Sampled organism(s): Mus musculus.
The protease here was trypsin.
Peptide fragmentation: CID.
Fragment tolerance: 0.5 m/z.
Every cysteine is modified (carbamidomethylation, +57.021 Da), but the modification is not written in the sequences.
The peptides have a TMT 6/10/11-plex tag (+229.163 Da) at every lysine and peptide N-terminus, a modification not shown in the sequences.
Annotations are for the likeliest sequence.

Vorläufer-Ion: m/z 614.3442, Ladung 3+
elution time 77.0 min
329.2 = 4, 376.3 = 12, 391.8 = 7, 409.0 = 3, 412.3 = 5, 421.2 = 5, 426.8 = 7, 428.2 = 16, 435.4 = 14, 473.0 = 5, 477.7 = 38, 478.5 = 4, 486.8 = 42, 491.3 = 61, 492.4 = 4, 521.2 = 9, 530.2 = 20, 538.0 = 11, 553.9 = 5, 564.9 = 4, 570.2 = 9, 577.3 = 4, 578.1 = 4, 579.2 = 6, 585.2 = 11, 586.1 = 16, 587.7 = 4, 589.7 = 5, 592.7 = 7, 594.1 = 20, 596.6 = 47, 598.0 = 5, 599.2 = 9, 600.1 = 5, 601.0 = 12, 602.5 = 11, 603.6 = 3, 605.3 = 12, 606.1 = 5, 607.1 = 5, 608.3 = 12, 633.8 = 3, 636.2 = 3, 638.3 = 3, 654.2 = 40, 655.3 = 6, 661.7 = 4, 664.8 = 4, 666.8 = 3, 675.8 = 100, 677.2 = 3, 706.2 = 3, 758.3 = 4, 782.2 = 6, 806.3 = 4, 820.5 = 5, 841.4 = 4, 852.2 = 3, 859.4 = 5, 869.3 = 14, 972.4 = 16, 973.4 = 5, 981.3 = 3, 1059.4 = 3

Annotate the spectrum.
376.3 [y1+], 491.3 [y2+], 654.2 [y3+], 782.2 [y4+], 869.3 [y5+], 435.4 [y5++], 592.7 [y8++], 758.3 [b4+], 859.4 [b5+], 972.4 [b6+], 486.8 [b6++], 1059.4 [b7+], 530.2 [b7++], 594.1 [b8++], 675.8 [b9++], 636.2 [y3-H2O+], 477.7 [b6-H2O++], 521.2 [b7-H2O++], 585.2 [b8-H2O++], 608.3 [precursor-H2O+++], 492.4 [y2+ isotope], 655.3 [y3+ isotope], 973.4 [b6+ isotope]

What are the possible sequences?
- QWLTTISQYDK (99%)

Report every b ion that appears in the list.
b4, b5, b6, b7, b8 and b9.